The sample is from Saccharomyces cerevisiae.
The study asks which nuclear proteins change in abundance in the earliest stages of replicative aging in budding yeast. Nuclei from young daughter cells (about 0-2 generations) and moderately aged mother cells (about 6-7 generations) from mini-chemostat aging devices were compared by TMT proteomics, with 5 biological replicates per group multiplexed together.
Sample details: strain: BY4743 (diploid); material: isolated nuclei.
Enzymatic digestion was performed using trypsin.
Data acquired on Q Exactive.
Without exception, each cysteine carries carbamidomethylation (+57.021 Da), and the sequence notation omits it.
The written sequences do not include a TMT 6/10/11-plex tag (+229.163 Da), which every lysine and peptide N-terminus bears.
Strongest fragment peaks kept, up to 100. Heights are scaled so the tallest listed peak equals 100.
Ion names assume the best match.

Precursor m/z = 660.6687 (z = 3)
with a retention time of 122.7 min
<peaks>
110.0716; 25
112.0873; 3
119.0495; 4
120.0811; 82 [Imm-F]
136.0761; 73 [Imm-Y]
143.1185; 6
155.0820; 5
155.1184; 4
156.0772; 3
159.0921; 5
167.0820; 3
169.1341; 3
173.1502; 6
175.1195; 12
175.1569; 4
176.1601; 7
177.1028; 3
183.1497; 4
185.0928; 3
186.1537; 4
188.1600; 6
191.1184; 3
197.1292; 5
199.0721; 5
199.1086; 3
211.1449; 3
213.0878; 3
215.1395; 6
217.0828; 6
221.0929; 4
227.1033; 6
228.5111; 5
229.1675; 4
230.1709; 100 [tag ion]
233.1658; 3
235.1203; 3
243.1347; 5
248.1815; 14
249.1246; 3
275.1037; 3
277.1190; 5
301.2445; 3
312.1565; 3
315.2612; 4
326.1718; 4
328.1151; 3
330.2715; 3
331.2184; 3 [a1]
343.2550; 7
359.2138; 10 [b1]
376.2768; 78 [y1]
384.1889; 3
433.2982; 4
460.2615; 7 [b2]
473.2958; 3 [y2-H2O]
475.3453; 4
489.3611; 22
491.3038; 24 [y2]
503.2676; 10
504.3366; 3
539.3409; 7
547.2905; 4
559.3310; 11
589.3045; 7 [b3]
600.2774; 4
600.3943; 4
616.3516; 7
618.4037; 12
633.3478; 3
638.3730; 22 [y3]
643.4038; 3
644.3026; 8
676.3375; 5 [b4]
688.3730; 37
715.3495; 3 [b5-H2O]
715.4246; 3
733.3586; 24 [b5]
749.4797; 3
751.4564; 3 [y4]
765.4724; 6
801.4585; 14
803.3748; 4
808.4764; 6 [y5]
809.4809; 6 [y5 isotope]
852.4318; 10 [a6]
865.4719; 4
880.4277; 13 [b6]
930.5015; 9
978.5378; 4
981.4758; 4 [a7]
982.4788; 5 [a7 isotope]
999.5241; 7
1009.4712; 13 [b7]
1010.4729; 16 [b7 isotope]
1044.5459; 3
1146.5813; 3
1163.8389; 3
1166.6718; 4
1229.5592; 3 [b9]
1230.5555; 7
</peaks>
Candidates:
1) ETESGFEYGLFDK (99%)
Modified residues: only the fixed ones
Share of listed intensity explained: 54%
Backbone bonds with an ion: 12 of 12
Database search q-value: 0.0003
Species: Saccharomyces cerevisiae
Order not fixed by the main ion series: none